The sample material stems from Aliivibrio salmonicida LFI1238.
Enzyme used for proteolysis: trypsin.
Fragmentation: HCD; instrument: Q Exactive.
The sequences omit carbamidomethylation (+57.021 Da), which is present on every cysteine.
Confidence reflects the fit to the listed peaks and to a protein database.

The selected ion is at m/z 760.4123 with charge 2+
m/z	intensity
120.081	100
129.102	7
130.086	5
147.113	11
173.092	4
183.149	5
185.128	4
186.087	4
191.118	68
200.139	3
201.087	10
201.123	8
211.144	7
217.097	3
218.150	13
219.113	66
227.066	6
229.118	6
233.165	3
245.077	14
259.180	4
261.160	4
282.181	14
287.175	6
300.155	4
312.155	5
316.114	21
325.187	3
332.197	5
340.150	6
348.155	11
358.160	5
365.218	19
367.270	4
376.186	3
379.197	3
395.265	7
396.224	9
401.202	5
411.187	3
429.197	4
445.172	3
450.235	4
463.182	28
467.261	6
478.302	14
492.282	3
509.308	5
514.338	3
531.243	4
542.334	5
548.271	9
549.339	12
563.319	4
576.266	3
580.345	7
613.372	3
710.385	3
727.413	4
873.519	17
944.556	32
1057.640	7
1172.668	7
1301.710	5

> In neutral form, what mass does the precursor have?
Taking the proton mass 1.00728 off the m/z and then multiplying by 2 gives 1518.810 Da.

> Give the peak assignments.
m/z 147.113: y(1) +K
m/z 218.150: y(2) +A
m/z 365.218: y(3) +F
m/z 478.302: y(4) +L
m/z 549.339: y(5) +A
m/z 873.519: y(8) +NPL
m/z 944.556: y(9) +A
m/z 1057.640: y(10) +I
m/z 1172.668: y(11) +D
m/z 1301.710: y(12) +E
m/z 219.113: b(2) +FA
m/z 348.155: b(3) +E
m/z 463.182: b(4) +D
m/z 576.266: b(5) +I
m/z 129.102: y(1)-H2O
m/z 130.086: y(1)-NH3
m/z 200.139: y(2)-H2O
m/z 201.123: y(2)-NH3
m/z 445.172: b(4)-H2O
m/z 191.118: a(2)
m/z 548.271: a(5)
m/z 173.092: AE-CO internal
m/z 183.149: PL-CO internal
m/z 185.128: IA internal
m/z 186.087: AN internal
m/z 201.087: AE internal
m/z 211.144: PL internal
m/z 227.066: ED-H2O internal
m/z 229.118: DI internal
m/z 233.165: LF-CO internal
m/z 245.077: ED internal
m/z 261.160: LF internal
m/z 282.181: PLA internal
m/z 300.155: DIA internal
m/z 316.114: AED internal
m/z 325.187: NPL internal
m/z 332.197: ALF internal
m/z 340.150: EDI-H2O internal
m/z 358.160: EDI internal
m/z 395.265: PLAL internal
m/z 396.224: IANP internal
m/z 429.197: AEDI internal
m/z 542.334: PLALF internal
m/z 613.372: PLALFA internal
m/z 120.081: imm. F

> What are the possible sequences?
FAEDIANPLALFAK
Estimated probability: 99%
Other candidates: nothing close

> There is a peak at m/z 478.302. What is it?
The signal at m/z 478.302 is annotated y(4): the last 4 residues (LFAK), charge 1+.

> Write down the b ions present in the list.
b2, b3, b4 and b5.

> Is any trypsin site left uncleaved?
Zero.